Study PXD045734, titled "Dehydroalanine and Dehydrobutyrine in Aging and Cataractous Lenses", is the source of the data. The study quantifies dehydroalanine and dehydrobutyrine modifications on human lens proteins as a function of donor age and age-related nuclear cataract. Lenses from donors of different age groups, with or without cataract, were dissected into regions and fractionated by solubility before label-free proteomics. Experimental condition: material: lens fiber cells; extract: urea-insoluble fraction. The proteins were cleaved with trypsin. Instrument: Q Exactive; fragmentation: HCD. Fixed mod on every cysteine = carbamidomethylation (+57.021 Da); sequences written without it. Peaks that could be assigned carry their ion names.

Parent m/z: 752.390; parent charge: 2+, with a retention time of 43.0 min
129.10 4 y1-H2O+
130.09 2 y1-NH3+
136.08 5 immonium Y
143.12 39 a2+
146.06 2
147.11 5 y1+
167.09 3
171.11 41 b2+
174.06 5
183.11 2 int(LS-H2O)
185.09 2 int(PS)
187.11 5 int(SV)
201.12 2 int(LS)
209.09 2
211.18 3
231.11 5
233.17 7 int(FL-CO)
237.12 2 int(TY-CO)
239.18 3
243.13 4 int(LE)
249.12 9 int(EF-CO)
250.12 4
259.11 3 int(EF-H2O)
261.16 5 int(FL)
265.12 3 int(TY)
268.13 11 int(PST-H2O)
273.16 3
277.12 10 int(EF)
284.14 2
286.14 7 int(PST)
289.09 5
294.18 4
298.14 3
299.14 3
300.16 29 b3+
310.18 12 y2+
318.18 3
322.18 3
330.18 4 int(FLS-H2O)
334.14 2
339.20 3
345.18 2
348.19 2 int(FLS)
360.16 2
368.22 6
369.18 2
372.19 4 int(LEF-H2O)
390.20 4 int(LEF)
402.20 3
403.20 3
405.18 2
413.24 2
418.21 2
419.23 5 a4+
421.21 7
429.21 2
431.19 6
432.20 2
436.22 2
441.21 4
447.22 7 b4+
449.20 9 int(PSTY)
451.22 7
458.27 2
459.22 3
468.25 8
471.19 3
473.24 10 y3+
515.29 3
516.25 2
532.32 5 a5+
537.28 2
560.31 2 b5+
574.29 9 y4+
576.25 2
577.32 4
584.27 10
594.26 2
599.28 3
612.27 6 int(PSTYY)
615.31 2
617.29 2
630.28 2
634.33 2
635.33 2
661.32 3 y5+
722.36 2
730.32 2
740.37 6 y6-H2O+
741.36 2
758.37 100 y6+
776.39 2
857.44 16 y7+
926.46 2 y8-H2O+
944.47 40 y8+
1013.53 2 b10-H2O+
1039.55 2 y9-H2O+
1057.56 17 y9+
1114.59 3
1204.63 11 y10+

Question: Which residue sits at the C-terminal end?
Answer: The residue is lysine (K).

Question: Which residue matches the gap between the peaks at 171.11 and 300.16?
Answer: Gap of 129.05 observed, consistent with residue mass 129.04 for glutamate (E).

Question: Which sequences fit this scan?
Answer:
* GLEFLSVPSTYYK	very high

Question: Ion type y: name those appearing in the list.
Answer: y1, y2, y3, y4, y5, y6, y7, y8, y9 and y10.